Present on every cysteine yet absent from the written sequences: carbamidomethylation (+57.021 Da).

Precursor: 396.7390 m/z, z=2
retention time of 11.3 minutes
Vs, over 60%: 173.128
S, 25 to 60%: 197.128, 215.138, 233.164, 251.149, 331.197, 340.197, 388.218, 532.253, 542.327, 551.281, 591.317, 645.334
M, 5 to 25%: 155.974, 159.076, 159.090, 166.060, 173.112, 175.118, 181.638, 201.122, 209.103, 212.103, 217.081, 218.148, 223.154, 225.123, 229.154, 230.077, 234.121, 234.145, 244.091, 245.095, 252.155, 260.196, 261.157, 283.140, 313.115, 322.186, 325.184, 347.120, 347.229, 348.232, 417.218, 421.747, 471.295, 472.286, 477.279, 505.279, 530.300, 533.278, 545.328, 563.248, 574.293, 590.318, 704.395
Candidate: LHAPNLK, fair, 80%
Observed mass: 791.463 Da
Peaks accounted for: 223.154 a2 | 251.149 b2 | 260.196 y2 | 322.186 b3 | 340.197 y6++ | 471.295 y4 | 533.278 b5 | 542.327 y5

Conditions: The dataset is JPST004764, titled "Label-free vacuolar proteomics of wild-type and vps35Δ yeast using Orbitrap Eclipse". Biological source: Saccharomyces cerevisiae. Sample details: strain: BY4741; material: isolated vacuoles; genotype: wild type; time: stationary phase. The digestion used trypsin. MS2 spectra: HCD, acquired on Orbitrap Eclipse.